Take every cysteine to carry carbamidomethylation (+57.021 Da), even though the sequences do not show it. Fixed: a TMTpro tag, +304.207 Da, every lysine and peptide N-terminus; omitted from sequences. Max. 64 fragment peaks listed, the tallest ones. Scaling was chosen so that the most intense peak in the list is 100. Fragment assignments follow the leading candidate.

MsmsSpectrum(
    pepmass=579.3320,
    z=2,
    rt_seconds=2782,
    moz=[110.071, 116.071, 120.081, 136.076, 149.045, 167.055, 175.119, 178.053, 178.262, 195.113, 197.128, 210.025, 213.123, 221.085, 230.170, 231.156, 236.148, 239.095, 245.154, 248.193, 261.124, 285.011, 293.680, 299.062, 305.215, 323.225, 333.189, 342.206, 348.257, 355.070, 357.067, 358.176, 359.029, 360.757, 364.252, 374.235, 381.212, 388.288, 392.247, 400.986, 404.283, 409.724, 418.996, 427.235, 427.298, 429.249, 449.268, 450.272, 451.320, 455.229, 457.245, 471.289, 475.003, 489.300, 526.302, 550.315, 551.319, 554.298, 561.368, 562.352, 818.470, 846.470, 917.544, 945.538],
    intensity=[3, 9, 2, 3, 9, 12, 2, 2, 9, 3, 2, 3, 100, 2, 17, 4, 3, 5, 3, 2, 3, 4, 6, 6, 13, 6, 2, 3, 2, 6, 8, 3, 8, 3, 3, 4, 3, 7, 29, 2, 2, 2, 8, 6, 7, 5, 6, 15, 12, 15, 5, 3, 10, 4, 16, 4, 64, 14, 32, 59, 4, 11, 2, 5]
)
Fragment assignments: 116.071: y(1) +P, 213.123: y(2) +P, 392.247: b(1) +S, 489.300: b(2) +P, 846.470: b(5) +PPY, 945.538: b(6) +V, 195.113: y(2)-H2O, 457.245: y(4)-H2O, 471.289: b(2)-H2O, 364.252: a(1), 818.470: a(5), 917.544: a(6), 358.176: int(PPY), 455.229: int(PPPY), 554.298: int(PPPYV), 136.076: Imm-Y, 305.215: cleaved tag
Top candidate: SPPPYVPP [99%]
Precursor error: +3.6 ppm | Intensity explained: 36% | Backbone bonds with an ion: 5 of 7 | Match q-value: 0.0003 | Source protein: Dystroglycan 1 (Dag1, Q62165) | Protein's organism: Mus musculus | Measured neutral mass: 1156.649 Da | Order not shown by the fragments: P3-Y5

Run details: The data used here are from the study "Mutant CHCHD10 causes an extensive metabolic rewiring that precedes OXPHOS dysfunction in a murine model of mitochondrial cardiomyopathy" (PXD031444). The specimen is from Mus musculus. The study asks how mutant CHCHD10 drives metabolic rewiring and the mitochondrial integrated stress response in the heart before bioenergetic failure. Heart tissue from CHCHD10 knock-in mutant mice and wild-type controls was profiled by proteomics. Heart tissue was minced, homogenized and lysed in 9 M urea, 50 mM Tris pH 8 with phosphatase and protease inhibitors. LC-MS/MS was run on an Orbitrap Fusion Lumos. Proteolytic enzyme: trypsin. For these measurements the instrument was Orbitrap Fusion Lumos and fragmentation was done by HCD.